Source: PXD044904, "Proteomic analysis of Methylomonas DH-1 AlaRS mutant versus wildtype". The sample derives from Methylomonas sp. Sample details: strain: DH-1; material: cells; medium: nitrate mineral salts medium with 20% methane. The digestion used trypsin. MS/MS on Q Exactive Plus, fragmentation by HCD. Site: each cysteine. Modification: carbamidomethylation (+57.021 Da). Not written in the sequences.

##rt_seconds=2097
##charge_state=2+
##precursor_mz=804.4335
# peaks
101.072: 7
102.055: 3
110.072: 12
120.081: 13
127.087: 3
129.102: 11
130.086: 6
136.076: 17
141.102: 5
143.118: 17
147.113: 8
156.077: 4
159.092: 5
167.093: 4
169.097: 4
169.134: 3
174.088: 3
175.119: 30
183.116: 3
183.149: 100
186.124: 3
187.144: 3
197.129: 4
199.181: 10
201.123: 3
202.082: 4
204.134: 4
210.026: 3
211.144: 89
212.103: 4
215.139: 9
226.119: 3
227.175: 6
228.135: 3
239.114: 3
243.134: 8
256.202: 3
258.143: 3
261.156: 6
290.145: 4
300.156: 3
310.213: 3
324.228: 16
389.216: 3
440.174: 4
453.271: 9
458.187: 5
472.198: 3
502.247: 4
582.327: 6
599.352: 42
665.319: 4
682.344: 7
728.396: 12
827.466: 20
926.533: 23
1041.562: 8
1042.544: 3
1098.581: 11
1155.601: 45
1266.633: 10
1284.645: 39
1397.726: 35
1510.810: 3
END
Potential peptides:
1) PIIEGGDVVEPLVDR (0.99)
Modified residues: none
Elemental formula: C71H118N18O24
Calculated mass: 1606.8566 Da
Precursor mass error: -2.6 ppm
Share of listed intensity explained: 74%
Backbone bonds with an ion: 13 of 14
Observed mass: 1606.852 Da
Peptide ends: one end was not made by the enzyme
Order not shown by the fragments: P11-L12
Peak assignments: 102.055 -> Imm-E | 175.119 -> y1 | 183.149 -> a2 | 199.181 -> II-CO internal | 211.144 -> b2 | 215.139 -> IE-CO internal | 227.175 -> II internal | 243.134 -> IE internal | 290.145 -> y2 | 300.156 -> IEG internal | 310.213 -> PLV internal | 324.228 -> b3 | 389.216 -> y3 | 453.271 -> b4 | 582.327 -> y5-NH3 | 599.352 -> y5 | 682.344 -> b7 | 728.396 -> y6 | 827.466 -> y7 | 926.533 -> y8 | 1041.562 -> y9 | 1098.581 -> y10 | 1155.601 -> y11 | 1266.633 -> y12-H2O | 1284.645 -> y12 | 1397.726 -> y13 | 1510.810 -> y14